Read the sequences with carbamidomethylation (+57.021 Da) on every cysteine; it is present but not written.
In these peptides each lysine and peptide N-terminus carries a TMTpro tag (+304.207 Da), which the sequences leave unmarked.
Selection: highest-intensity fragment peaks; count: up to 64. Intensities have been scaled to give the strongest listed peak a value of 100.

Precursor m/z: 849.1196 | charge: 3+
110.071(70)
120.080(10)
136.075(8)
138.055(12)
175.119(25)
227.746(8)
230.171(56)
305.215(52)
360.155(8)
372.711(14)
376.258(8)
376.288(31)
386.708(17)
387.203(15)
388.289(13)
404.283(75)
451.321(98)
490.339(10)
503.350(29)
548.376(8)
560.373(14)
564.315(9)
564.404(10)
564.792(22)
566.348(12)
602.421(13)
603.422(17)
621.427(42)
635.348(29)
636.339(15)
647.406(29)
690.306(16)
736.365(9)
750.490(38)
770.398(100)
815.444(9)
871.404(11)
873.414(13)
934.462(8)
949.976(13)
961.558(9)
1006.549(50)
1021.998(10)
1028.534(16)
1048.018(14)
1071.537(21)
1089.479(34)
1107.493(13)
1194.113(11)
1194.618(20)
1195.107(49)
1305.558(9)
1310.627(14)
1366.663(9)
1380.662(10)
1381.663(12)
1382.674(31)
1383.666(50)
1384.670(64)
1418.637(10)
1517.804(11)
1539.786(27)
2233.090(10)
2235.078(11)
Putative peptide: VVGSPFDPTTEQGPQIDK and a sodium ion in place of a proton (+21.982 Da), position not fixed by the fragments, 40%
Fragment assignments: 770.398 [y_11^2]; 451.321 [y_1]; 404.283 [b_1]; 305.215 [whole tag]; 1006.549 [b_7]; 376.288 [a_1]; 503.350 [b_2]; 647.406 [b_4]; 1539.786 [y_11]; 1071.537 [y_17^2]; 560.373 [b_3]; 949.976 [y_14^2]; 566.348 [y_2]; 120.080 [immonium F]; 1021.998 [y_16^2]; 961.558 [y_6]; 360.155 [internal-PFD]

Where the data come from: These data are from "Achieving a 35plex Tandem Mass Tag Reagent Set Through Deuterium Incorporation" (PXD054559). The biological material was derived from Homo sapiens. The proteins had been digested by trypsin. Peptide fragmentation: HCD.